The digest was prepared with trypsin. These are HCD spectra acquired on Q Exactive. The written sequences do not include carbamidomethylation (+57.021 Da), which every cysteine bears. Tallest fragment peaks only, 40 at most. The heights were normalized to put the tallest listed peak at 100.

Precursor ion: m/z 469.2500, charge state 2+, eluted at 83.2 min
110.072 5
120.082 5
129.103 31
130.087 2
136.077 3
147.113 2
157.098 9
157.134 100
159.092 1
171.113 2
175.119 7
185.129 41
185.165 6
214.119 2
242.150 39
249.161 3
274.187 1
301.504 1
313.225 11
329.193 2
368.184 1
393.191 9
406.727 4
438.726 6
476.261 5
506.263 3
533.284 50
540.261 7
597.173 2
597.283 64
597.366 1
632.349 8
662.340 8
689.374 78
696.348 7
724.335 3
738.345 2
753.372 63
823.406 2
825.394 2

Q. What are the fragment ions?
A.
175.119  y1+ +R
393.191  y3+ +AM[+15.9949]
540.261  y4+ +F
597.283  y5+ +G
696.348  y6+ +V
753.372  y7+ +G
185.129  b2+ +AL
242.150  b3+ +G
329.193  y3-CH4SO+
476.261  y4-CH4SO+
533.284  y5-CH4SO+
632.349  y6-CH4SO+
689.374  y7-CH4SO+
157.134  a2+
129.103  int GV-CO
157.098  int GV
171.113  int LG
214.119  int GVG
120.082  F immonium

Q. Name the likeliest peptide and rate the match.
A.
  ALGVGFAM[+15.9949]R - 0.99